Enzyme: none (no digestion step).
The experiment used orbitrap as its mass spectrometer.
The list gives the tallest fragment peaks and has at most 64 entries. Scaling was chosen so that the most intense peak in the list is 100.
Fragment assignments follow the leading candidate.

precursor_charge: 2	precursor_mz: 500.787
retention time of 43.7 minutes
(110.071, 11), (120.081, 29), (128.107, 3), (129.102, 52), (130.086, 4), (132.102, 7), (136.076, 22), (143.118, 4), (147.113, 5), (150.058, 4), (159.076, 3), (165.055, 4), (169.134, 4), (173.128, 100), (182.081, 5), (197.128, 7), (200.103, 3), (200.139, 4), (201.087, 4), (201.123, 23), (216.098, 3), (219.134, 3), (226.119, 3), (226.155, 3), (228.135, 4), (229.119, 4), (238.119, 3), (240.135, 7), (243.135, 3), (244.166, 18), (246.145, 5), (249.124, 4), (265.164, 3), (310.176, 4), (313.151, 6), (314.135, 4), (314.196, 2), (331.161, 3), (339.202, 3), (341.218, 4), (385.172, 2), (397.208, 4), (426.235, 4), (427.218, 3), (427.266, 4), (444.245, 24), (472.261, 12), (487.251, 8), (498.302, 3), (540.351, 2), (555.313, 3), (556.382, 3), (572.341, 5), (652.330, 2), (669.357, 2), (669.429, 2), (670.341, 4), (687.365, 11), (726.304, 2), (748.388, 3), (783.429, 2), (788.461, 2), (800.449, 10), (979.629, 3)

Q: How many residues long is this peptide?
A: Residue count: 9.

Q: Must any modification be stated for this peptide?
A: No reportable modification.

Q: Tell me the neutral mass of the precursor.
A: Result 999.559 Da; calc: (m/z − 1.00728) × 2.

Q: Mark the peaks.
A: y1 = 132.102 | y2 = 246.145 | y4 = 444.245 | y5 = 572.341 | y6 = 687.365 | y7 = 800.449 | b2 = 201.123 | y2-H2O = 228.135 | y2-NH3 = 229.119 | y4-H2O = 426.235 | y4-NH3 = 427.218 | y5-NH3 = 555.313 | y6-H2O = 669.357 | y6-NH3 = 670.341 | y7-NH3 = 783.429 | a2 = 173.128 | internal TN = 216.098 | internal KP = 226.155 | internal PTN = 313.151

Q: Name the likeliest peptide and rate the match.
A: SLIDKPTNL
Probability correct: 0.99

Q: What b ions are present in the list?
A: b2.

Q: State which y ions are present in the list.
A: y1, y2, y4, y5, y6 and y7.

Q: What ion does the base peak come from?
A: The ion observed at m/z 173.128 is a2. It represents the first 2 residues (SL), charge 1+, minus CO.

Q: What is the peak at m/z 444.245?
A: The signal at m/z 444.245 is annotated y4: the last 4 residues (PTNL), charge 1+.